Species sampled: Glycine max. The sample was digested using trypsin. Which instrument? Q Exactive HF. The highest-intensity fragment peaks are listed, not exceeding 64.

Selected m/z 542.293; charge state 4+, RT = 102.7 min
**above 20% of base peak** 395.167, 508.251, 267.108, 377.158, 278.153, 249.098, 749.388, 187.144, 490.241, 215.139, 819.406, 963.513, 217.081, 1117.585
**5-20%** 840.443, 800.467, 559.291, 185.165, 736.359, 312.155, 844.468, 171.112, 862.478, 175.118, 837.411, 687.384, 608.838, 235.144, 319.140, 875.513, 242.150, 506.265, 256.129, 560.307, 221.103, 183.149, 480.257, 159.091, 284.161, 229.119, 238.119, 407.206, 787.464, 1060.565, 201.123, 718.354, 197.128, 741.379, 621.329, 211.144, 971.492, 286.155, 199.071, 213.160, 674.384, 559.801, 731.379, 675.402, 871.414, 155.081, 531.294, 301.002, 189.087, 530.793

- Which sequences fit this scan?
  EHQIIDTLVGPTLKDEVMK
Match probability: 99%

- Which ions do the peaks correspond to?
  278.153 = y(2) | 506.265 = y(4) | 749.388 = y(6) | 862.478 = y(7) | 963.513 = y(8) | 1060.565 = y(9) | 530.793 = y(9)(2+) | 1117.585 = y(10) | 559.291 = y(10)(2+) | 608.838 = y(11)(2+) | 267.108 = b(2) | 395.167 = b(3) | 508.251 = b(4) | 621.329 = b(5) | 736.359 = b(6) | 837.411 = b(7) | 731.379 = y(6)-18 | 844.468 = y(7)-18 | 249.098 = b(2)-18 | 377.158 = b(3)-18 | 490.241 = b(4)-18 | 718.354 = b(6)-18 | 819.406 = b(7)-18 | 480.257 = a(4) | 155.081 = internal GP | 185.165 = internal LV-28 | 187.144 = internal TL-28 | 189.087 = internal DT-28 | 197.128 = internal TL-18 | 199.071 = internal DT-18 | 201.123 = internal ID-28 | 213.160 = internal LV | 215.139 = internal TL | 217.081 = internal DT | 229.119 = internal ID | 238.119 = internal GPT-18 | 242.150 = internal QI | 256.129 = internal GPT

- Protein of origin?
  Small ribosomal subunit protein uS5 (LOC100810363, I1LGB1), residues 75 to 93 (not unique: other genes encoding it, 3).